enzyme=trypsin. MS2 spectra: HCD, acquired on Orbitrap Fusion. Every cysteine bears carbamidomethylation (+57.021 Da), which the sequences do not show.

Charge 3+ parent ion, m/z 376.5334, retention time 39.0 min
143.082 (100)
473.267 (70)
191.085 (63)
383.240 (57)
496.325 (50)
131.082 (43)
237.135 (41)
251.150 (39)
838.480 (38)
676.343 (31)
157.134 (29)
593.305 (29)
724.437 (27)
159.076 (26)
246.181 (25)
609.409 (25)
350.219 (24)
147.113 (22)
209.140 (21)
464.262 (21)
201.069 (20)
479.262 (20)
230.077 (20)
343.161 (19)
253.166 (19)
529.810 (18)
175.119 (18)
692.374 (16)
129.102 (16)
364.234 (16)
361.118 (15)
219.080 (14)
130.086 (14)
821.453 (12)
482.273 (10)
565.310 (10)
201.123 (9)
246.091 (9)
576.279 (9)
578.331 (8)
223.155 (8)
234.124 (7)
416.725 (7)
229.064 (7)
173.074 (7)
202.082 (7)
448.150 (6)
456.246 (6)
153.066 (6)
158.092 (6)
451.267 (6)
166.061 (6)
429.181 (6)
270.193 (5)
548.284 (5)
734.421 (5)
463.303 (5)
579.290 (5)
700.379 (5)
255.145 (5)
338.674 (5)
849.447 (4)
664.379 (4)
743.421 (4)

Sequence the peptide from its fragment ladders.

Charge 3+ and m/z 376.5334 put the neutral mass of the precursor at 1126.578 Da.

The y series goes from the C-terminus, and its starting value is water plus a proton (19.018):
y1 147.113: +128.095 = K
y2 246.181: +99.068 = V
y3 383.240: +137.059 = H
y4 496.325: +113.085 = L/I
y5 609.409: +113.084 = L/I
y6 724.437: +115.028 = D
y7 838.480: +114.043 = N
Subtracting the last y ion from MH+: 289.11 = an unresolved gap

Combined: [289.11 Da]NDLLHVK. These steps give only the mass of each gap. Any L could be I.

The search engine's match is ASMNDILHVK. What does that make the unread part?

ASM weighs 289.110, for the gap of 289.11.
Total: 1126.580 Da calculated, 1126.578 Da from the precursor.

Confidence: 99%
Fragment matches: y1-H2O (129.102), y1-NH3 (130.086), a2 (131.082), y1 (147.113), b2 (159.076), y2 (246.181), int(NDI) (343.161), int(LHV) (350.219), int(MND) (361.118), int(ILH) (364.234), y3 (383.240), int(SMND) (448.150), int(NDIL) (456.246), int(ILHV) (463.303), int(DILH) (479.262), y4 (496.325), y5 (609.409), y6 (724.437), y7-NH3 (821.453), y7 (838.480)